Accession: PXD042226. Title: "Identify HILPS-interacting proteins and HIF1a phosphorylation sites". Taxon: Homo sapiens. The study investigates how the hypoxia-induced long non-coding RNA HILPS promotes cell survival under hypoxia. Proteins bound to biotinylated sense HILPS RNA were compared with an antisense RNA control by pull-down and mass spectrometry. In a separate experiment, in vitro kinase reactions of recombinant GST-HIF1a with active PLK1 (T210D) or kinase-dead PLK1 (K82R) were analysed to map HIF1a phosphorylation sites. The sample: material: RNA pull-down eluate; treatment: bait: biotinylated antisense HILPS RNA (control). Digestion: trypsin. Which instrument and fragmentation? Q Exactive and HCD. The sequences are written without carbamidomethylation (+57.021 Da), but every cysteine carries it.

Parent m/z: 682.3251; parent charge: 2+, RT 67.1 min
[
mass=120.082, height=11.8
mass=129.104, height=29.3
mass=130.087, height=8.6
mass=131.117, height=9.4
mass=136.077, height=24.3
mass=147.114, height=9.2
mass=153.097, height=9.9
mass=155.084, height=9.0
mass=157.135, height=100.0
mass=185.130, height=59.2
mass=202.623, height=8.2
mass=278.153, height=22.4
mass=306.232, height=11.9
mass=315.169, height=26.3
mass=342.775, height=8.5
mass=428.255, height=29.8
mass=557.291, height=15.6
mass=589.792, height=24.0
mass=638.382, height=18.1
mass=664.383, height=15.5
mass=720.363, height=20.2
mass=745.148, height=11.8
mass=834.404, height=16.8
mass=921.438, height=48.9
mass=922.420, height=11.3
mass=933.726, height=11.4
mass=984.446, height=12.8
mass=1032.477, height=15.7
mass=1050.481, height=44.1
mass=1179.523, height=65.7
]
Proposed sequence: ALEESNYELE[Dehydrated]GK (85%)
Calculated mass: 1362.6303 Da
Mass error: +3.9 ppm
Intensity explained: 72%
Bond coverage: 9 of 11
Protein: Keratin, type I cytoskeletal 10 (KRT10, P13645)
Position in protein: 166-177
Protein's organism: Homo sapiens
Order taken from the database: A1-L2, E10-G11
Matched peaks:
m/z 147.114: y1 +K
m/z 315.169: y3 +E[Dehydrated]G
m/z 428.255: y4 +L
m/z 557.291: y5 +E
m/z 720.363: y6 +Y
m/z 834.404: y7 +N
m/z 921.438: y8 +S
m/z 1050.481: y9 +E
m/z 1179.523: y10 +E
m/z 185.130: b2 +AL
m/z 129.104: y1-H2O
m/z 130.087: y1-NH3
m/z 1032.477: y9-H2O
m/z 157.135: a2
m/z 136.077: immonium Y